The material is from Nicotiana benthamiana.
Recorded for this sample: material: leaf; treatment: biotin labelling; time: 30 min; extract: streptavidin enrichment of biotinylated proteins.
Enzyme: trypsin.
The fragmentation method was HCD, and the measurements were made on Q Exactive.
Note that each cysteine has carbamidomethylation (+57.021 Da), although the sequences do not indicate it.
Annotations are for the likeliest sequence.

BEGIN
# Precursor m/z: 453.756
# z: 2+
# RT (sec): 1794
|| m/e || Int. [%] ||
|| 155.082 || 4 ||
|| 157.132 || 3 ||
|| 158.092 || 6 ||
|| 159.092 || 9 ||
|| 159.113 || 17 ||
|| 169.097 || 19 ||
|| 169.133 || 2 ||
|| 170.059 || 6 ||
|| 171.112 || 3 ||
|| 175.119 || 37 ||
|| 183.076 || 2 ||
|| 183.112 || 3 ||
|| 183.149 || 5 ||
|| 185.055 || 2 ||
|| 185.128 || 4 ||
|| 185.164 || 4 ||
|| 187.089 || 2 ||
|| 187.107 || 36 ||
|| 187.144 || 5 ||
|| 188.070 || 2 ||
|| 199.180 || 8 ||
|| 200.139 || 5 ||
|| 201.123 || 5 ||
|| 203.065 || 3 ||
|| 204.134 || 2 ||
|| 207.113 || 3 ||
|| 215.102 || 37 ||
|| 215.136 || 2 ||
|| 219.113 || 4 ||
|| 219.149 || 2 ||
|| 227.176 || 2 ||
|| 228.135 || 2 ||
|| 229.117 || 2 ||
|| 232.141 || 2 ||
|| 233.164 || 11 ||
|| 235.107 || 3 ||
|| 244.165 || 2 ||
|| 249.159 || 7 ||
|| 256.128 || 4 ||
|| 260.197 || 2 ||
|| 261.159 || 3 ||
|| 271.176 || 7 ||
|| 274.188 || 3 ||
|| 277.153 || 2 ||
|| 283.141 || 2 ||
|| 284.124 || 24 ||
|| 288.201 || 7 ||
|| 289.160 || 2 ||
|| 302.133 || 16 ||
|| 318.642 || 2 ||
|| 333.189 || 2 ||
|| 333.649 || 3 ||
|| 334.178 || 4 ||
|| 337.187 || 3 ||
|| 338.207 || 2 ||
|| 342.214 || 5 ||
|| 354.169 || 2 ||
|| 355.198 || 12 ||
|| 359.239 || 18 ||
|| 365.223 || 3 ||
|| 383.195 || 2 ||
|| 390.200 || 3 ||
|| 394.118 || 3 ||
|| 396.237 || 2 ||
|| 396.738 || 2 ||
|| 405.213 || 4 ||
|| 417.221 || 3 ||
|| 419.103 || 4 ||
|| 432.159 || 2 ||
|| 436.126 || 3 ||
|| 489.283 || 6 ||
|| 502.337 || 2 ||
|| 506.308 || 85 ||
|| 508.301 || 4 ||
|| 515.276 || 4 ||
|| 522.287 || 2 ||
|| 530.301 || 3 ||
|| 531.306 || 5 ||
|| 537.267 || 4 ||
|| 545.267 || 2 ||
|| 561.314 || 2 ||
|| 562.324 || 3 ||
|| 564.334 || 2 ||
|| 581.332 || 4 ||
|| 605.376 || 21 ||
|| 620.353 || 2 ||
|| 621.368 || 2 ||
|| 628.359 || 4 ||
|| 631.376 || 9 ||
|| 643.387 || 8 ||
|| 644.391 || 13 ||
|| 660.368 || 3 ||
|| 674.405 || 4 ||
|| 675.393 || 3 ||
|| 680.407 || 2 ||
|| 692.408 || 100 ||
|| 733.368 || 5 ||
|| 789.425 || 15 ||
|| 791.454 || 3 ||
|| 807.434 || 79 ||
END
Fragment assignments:
175.119 → y1 +R
288.201 → y2 +L
359.239 → y3 +A
506.308 → y4 +F
605.376 → y5 +V
692.408 → y6 +S
807.434 → y7 +D
215.102 → b2 +VD
302.133 → b3 +S
158.092 → y1-NH3
271.176 → y2-NH3
342.214 → y3-NH3
489.283 → y4-NH3
789.425 → y7-H2O
284.124 → b3-H2O
383.195 → b4-H2O
187.107 → a2
157.132 → int. AL-CO
185.055 → int. DS-H2O
185.128 → int. AL
203.065 → int. DS
219.113 → int. FA
334.178 → int. SVF
405.213 → int. SVFA
Putative IDs:
#1 VDSVFALR | almost certain, 99%
Mods: none
Formula: C41H67N11O12
Calculated monoisotopic mass: 905.4971 Da
Observed mass: 905.497 Da
Residues the ladder does not order: none